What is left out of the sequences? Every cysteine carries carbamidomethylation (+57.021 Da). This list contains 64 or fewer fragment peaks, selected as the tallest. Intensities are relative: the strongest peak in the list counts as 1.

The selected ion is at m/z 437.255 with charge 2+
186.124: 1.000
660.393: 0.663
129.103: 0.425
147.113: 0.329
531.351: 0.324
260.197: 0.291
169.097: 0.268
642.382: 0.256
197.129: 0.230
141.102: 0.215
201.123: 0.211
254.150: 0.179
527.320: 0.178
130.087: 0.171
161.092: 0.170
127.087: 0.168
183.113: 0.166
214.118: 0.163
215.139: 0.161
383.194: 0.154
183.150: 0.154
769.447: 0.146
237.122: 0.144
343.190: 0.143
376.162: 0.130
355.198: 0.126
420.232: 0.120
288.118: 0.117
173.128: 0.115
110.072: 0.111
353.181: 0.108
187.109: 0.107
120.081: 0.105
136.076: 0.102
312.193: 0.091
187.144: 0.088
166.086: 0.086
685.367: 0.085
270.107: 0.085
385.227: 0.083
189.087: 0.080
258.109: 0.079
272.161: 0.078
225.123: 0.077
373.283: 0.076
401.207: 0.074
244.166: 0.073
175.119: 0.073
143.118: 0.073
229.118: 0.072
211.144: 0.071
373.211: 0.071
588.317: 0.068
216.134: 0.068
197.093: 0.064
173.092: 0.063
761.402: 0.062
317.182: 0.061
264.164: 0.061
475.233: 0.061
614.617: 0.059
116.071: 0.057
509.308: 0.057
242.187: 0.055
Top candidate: NVEGTILK
Confidence: 99%
Competing matches: -
Mods: none; Formula: C38H68N10O13; Calculated mass: 872.4967 Da; Matched intensity: 45%; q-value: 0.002; Source protein: Alanine--tRNA ligase, mitochondrial (ALA1, P40825); Taxon: Saccharomyces cerevisiae; Cleavage: one end was not made by the enzyme; Order not fixed by the main ion series: N1-V2, G4-T5
Ions assigned:
  147.113 y1
  260.197 y2
  373.283 y3
  531.351 y5
  660.393 y6
  214.118 b2
  129.103 y1-18
  130.087 y1-17
  242.187 y2-18
  642.382 y6-18
  197.093 b2-17
  186.124 a2
  254.150 int GTI-18
  270.107 int EGT-18
  272.161 int GTI
  288.118 int EGT

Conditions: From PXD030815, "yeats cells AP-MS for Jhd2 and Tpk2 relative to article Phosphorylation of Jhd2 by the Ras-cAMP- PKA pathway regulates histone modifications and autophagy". Species of origin: Saccharomyces cerevisiae. Recorded for this sample: material: affinity-purified protein complexes from cell lysate; medium: YPD rich medium; time: grown to OD600 1.0; extract: anti-FLAG or IgG bead affinity purification, on-bead trypsin digest. Digested with trypsin. Recorded with HCD fragmentation (instrument: Q Exactive HF).